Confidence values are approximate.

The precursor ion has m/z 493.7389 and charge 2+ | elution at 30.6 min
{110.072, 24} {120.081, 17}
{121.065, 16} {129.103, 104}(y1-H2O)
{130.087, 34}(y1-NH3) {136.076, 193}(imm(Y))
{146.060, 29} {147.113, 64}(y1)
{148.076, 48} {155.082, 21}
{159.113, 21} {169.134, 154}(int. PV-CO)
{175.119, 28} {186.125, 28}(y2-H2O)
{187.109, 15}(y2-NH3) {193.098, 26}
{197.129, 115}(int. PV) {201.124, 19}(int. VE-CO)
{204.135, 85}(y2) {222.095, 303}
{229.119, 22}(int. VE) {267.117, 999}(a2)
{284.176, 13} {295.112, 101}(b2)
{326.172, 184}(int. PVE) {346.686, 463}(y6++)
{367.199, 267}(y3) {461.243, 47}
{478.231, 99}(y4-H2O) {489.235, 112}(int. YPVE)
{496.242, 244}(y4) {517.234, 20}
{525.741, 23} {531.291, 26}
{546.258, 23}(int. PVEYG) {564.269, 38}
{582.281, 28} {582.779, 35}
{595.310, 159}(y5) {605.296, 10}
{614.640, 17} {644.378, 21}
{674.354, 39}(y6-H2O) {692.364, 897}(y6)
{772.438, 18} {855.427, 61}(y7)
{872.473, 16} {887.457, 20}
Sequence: MYPVEYGK - 0.99
Elemental formula: C46H67N9O13S; Calculated monoisotopic mass: 985.4579 Da; Precursor error: +5.4 ppm; Cleavages seen: 7 of 7; Protein match: cGMP-dependent protein kinase 1 (PRKG1, Q13976); Measured neutral mass: 985.463 Da; Order taken from the database: none

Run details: Derived from Homo sapiens. The fragments were produced by HCD.